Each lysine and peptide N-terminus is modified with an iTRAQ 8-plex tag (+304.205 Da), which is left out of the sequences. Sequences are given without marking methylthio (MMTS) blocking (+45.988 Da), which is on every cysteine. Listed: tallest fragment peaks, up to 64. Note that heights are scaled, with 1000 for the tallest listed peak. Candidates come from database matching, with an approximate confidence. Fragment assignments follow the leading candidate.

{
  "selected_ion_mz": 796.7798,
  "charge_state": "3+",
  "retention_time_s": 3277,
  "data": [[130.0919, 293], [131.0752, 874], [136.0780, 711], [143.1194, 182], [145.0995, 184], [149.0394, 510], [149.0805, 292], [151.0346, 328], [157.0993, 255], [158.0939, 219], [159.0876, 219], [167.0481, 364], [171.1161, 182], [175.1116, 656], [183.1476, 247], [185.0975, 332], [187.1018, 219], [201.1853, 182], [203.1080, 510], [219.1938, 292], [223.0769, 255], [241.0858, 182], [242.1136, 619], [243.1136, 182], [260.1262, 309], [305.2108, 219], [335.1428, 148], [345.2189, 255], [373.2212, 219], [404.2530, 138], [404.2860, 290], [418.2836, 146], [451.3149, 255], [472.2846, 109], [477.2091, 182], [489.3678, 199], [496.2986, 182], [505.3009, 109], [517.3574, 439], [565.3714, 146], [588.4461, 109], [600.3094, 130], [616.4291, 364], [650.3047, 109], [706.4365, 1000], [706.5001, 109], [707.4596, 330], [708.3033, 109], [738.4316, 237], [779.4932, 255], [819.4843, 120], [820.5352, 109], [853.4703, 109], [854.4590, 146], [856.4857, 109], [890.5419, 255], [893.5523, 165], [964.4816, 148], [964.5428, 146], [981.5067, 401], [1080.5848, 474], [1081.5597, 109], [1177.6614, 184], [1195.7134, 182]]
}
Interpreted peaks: 496.2986 is y(4) | 738.4316 is y(6) | 981.5067 is y(8) | 1080.5848 is y(9) | 404.2860 is b(1) | 517.3574 is b(2) | 616.4291 is b(3) | 779.4932 is b(4) | 893.5523 is b(5) | 158.0939 is y(1)-NH3 | 964.4816 is y(8)-NH3 | 1177.6614 is b(8)-H2O | 489.3678 is a(2) | 588.4461 is a(3) | 136.0780 is Y immonium | 305.2108 is tag ion
Candidate: VLVYNNTSIVQDEILAHR
ID confidence: very high
Formula: C99[13C]7H174N29[15N]O32
Cleavages seen: 9 of 17
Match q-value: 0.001
Source protein: DNA-directed RNA polymerases I and III subunit RPAC1 (POLR1C, O15160)
Protein's organism: Homo sapiens
Measured neutral mass: 2387.318 Da

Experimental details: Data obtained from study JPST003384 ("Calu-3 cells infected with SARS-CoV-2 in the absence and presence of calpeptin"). Organism: Homo sapiens. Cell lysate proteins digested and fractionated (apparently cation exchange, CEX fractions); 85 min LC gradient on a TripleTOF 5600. Experimental condition: strain: Calu-3; material: cells. The enzyme used for digestion was trypsin. The measurements were made on TripleTOF 5600.